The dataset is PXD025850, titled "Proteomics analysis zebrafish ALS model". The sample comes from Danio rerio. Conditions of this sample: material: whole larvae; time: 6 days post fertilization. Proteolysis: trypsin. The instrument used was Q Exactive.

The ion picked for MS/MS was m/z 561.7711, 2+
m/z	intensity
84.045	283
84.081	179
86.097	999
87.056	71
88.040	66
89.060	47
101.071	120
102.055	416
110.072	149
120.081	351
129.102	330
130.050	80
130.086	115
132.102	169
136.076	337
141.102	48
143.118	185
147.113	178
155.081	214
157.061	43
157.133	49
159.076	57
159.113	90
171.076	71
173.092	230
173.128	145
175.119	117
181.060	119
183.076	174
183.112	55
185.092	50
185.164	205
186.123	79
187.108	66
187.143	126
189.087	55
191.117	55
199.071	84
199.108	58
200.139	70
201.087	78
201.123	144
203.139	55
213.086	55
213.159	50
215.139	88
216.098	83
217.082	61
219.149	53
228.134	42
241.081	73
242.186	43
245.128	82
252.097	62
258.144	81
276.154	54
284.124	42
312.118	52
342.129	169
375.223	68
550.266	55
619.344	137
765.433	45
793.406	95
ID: EAESSPFVEK, almost certain, 99%
Modified residues: none
Calculated mass: 1121.5241 Da
Explained intensity: 35%
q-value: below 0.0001
Protein match: Endoplasmin (hsp90b1, Q7T3L3)
Organism: Danio rerio
Peaks accounted for:
84.045 → Imm-E-H2O
84.081 → Imm-K-NH3
102.055 → a1
120.081 → Imm-F
129.102 → y1-H2O
130.086 → y1-NH3
147.113 → y1
173.092 → a2
183.076 → b2-H2O
201.087 → b2
258.144 → y2-H2O
276.154 → y2
312.118 → b3-H2O
375.223 → y3
619.344 → y5
793.406 → y7